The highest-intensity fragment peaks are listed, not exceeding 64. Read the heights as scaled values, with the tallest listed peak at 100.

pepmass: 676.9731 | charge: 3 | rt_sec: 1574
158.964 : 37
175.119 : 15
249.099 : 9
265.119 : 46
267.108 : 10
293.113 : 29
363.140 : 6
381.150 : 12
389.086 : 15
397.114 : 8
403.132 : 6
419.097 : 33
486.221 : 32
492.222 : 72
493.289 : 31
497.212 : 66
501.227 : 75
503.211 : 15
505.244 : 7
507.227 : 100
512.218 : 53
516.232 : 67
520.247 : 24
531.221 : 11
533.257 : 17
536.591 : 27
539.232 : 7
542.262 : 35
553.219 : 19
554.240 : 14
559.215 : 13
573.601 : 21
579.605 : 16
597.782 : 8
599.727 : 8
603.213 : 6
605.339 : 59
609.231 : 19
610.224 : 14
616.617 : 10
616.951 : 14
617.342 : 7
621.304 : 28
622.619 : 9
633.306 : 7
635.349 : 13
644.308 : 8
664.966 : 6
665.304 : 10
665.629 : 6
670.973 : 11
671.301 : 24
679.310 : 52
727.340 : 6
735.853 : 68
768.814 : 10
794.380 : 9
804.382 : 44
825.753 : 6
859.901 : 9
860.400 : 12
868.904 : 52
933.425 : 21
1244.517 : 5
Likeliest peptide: YEEHLYERDEGDKW[Trp->Kynurenin]R (90%)
Calculated mass: 2027.8973 Da
Precursor error: +0.1 ppm
Intensity explained: 36%
Measured neutral mass: 2027.897 Da
Residues whose order the peaks leave open: R8-D9, E10-D12, K13-W14
Peak annotations:
y1 175.119
a2 265.119
b2 293.113
y3 493.289
a4 531.221
y8++ 533.257
y12+++ 536.591
b4 559.215
y13+++ 579.605
y9++ 597.782
y14+++ 622.619
precursor-H2O+++ 670.973
precursor-NH3+++ 671.301
y10++ 679.310
y11-NH3++ 727.340
y11++ 735.853
b12++ 768.814
y6 794.380
y12++ 804.382
y13-H2O++ 859.901
y13-H2O++ M+1 860.400
y13++ 868.904
y14++ 933.425

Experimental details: In terms of species, the sample is from Homo sapiens. Sample conditions: strain: HEK293T; material: cells; extract: GST-linear TUBE pulldown, in-gel tryptic digest. Digestion was done with trypsin. For these measurements the instrument was Q Exactive and fragmentation was done by HCD.